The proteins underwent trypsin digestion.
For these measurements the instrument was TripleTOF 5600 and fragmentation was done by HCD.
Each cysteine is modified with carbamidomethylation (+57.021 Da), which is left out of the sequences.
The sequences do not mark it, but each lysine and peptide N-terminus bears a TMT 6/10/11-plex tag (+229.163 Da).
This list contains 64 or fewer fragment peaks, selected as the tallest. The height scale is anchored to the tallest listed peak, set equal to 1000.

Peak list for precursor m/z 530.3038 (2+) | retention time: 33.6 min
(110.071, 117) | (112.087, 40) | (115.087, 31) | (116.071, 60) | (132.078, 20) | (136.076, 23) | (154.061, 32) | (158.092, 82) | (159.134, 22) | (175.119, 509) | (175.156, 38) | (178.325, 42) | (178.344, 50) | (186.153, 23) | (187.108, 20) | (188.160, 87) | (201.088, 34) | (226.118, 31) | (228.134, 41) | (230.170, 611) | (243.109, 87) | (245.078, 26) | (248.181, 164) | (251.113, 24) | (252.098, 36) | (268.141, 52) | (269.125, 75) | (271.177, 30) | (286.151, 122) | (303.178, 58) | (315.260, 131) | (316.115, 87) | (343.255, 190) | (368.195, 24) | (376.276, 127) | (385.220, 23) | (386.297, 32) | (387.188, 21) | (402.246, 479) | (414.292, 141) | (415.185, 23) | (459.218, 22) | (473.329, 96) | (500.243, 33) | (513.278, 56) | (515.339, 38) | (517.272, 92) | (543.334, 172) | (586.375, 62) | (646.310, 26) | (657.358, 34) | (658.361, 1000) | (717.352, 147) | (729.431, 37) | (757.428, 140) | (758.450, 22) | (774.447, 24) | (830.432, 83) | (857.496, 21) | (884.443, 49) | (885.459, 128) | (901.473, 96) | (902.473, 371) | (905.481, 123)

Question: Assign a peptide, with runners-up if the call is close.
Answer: {"LAEDVQR": "99%"}

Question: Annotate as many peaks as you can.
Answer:
- imm. R-17, 112.087
- y1-17, 158.092
- y1, 175.119
- int(AE), 201.088
- int(VQ), 228.134
- tag ion, 230.170
- int(ED), 245.078
- y2-17, 286.151
- y2, 303.178
- a1, 315.260
- int(AED), 316.115
- b1, 343.255
- y3-17, 385.220
- a2, 386.297
- y3, 402.246
- b2, 414.292
- int(AEDV), 415.185
- y4-17, 500.243
- a3, 515.339
- y4, 517.272
- b3, 543.334
- y5, 646.310
- b4, 658.361
- y6, 717.352
- a5, 729.431
- b5, 757.428

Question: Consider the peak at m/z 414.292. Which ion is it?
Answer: Peak m/z 414.292 -> b2: the first 2 residues (LA), charge 1+.

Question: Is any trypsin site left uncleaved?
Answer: Missed cleavages: none.